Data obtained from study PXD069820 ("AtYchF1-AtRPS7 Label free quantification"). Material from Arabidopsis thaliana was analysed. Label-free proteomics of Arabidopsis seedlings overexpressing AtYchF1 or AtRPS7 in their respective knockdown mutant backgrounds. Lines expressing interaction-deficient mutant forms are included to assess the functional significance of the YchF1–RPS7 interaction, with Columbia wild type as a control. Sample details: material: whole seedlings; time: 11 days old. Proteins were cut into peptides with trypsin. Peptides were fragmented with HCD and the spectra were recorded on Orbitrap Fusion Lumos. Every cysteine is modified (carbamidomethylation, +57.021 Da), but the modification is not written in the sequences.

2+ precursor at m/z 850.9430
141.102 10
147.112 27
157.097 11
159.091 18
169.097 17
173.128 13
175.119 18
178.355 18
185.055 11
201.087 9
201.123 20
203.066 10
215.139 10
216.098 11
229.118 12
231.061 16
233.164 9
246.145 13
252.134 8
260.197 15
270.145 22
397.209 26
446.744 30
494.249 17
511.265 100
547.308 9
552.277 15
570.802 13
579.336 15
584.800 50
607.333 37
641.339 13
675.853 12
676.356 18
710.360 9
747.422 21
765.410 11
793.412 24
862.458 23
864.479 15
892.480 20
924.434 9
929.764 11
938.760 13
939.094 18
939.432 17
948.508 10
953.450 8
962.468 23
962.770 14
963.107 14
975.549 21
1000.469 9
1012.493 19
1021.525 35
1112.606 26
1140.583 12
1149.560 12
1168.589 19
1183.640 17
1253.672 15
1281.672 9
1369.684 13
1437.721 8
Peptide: RAEHIWVEFLSSLN
Probability: 0.99
Elemental formula: C78H117N21O22
Calculated mass: 1699.8682 Da
Bonds covered: 8 of 13
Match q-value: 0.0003
Order taken from the database: R1-H4, L13-N14
Interpreted peaks:
imm W 159.091
y2-NH3 229.118
y2 246.145
b7++ 446.744
b4 494.249
b8++ 511.265
a5 579.336
b9++ 584.800
b5 607.333
b10++ 641.339
b11-H2O++ 675.853
b11-H2O++ 13C 676.356
b6 793.412
a7 864.479
b7 892.480
b8 1021.525
b9 1168.589
b10 1281.672
b12-H2O 1437.721